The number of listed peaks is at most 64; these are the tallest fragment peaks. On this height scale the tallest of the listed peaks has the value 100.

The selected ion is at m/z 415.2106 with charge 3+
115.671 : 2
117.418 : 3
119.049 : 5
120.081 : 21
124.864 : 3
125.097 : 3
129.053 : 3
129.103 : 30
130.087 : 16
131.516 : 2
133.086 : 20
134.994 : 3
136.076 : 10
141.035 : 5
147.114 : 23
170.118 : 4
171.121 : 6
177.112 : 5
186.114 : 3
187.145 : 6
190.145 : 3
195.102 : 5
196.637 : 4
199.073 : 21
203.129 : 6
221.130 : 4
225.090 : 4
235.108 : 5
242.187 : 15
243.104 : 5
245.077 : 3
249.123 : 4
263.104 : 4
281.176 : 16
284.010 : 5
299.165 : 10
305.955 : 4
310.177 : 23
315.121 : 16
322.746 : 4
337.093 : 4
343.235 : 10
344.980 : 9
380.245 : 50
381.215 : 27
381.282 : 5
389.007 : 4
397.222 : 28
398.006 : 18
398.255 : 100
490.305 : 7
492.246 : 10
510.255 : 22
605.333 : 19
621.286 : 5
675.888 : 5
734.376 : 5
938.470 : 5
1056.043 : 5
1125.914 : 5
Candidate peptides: {"KLTFDEEAYK": "90%"}
Precursor mass error: -2.6 ppm | Matched intensity: 36% | Bonds covered: 8 of 9 | Species: Homo sapiens | Stretches of unproven order: K1-L2
Assigned peaks:
- imm. F, 120.081
- y1-H2O, 129.103
- y1-NH3, 130.087
- imm. Y, 136.076
- y1, 147.114
- b2, 242.187
- y2, 310.177
- b3, 343.235
- y3, 381.215
- b4, 490.305
- y4-H2O, 492.246
- y4, 510.255
- b5, 605.333
- y5-H2O, 621.286
- b6, 734.376

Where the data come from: The biological material was derived from Homo sapiens. Cleavage enzyme: trypsin. Fragmentation technique: HCD.